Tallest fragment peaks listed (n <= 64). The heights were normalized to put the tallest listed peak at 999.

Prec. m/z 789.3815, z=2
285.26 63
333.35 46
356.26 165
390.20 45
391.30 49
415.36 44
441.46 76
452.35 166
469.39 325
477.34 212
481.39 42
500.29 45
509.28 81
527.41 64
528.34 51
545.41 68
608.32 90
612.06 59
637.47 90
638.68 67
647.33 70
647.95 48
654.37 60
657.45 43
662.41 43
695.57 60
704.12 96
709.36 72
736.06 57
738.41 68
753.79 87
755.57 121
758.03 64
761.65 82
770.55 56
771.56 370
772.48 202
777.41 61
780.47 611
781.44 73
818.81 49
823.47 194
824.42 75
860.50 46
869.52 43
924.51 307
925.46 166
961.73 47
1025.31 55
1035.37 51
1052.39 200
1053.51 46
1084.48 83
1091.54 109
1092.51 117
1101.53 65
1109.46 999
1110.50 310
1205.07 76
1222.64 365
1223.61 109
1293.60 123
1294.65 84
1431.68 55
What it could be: {"GNIALGQTNTMSNEK": "almost certain"}
Molecular formula: C63H108N20O25S; Precursor error: -1.9 ppm; Bond coverage: 12 of 14; Residues the ladder does not order: G1-N2, N13-E14
Peak annotations:
* 390.20 = y3 +NEK
* 477.34 = y4 +S
* 608.32 = y5 +M
* 709.36 = y6 +T
* 823.47 = y7 +N
* 924.51 = y8 +T
* 1052.39 = y9 +Q
* 1109.46 = y10 +G
* 1222.64 = y11 +L
* 612.06 = y11++
* 1293.60 = y12 +A
* 647.33 = y12++
* 704.12 = y13++ +I
* 285.26 = b3 +GNI
* 356.26 = b4 +A
* 469.39 = b5 +L
* 654.37 = b7 +GQ
* 755.57 = b8 +T
* 869.52 = b9 +N
* 1101.53 = b11 +TM
* 1431.68 = b14 +SNE
* 1091.54 = y10-H2O
* 1092.51 = y10-NH3
* 452.35 = b5-NH3
* 509.28 = b6-NH3
* 637.47 = b7-NH3
* 738.41 = b8-NH3
* 1084.48 = b11-NH3
* 441.46 = a5
* 780.47 = prec-H2O++
* 824.42 = y7 iso1
* 925.46 = y8 iso1
* 1053.51 = y9 iso1
* 1110.50 = y10 iso1
* 1223.61 = y11 iso1
* 1294.65 = y12 iso1

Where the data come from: Organisms in this study: Bathymodiolus thermophilus and Bathymodiolus azoricus. The sample: material: gill tissue. Proteins were proteolysed with trypsin. The fragment scans are low resolution (about ±0.5 m/z).